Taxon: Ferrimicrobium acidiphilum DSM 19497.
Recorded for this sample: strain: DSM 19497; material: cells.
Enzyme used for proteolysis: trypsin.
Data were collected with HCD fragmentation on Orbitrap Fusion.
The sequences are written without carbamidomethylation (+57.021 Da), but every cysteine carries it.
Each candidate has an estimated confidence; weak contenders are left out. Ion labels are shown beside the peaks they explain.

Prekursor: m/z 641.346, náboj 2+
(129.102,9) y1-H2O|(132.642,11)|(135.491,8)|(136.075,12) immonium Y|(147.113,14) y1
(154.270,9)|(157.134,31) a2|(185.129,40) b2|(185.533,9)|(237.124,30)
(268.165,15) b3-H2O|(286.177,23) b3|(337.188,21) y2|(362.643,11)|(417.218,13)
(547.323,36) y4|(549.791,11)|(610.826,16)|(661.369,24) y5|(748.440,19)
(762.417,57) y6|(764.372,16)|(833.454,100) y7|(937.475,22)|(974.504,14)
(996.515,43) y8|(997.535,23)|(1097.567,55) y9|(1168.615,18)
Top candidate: LATYATNPLW[Trp->Kynurenin]K (90%)
Mods: oxidation to kynurenine on W10 | Chemical formula: C60H92N14O17 | Monoisotopic mass: 1280.6765 Da | Matched intensity: 68% | Bonds covered: 8 of 10 | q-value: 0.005